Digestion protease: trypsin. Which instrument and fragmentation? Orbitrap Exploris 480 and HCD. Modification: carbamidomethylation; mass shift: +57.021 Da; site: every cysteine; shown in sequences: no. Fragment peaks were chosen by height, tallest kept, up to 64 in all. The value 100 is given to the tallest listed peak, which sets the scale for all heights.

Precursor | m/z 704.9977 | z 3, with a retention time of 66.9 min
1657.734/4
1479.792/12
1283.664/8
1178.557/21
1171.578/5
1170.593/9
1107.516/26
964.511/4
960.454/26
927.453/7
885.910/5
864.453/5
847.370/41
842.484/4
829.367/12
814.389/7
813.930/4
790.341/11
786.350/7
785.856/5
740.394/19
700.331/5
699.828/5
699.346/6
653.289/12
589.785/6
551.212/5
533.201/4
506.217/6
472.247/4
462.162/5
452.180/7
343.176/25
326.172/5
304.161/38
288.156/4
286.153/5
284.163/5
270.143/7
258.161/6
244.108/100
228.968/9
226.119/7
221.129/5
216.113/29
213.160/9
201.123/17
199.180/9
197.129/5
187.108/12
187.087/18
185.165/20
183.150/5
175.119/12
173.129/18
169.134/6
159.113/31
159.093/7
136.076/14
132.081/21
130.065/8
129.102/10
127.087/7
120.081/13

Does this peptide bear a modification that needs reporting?
No reportable modification.

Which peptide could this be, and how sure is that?
1. GWVVSGEGYAFLGHFSDER [near certain]

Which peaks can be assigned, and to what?
120.081: imm(F); 136.076: imm(Y); 159.093: imm(W); 175.119: y1; 216.113: a2; 244.108: b2; 286.153: y2-H2O; 304.161: y2; 343.176: b3; 506.217: y4; 589.785: y10^2; 653.289: y5; 699.828: y12^2; 700.331: y12^2 iso1; 790.341: y6; 847.370: y7; 885.910: y16^2; 960.454: y8; 1107.516: y9; 1178.557: y10
Probably co-isolated: SVTVTFPVLDKLDYTPYR [z=3] - 187.108: b2; 288.156: b3; 699.346: y5; 927.453: y7; 1283.664: y10; 1479.792: y12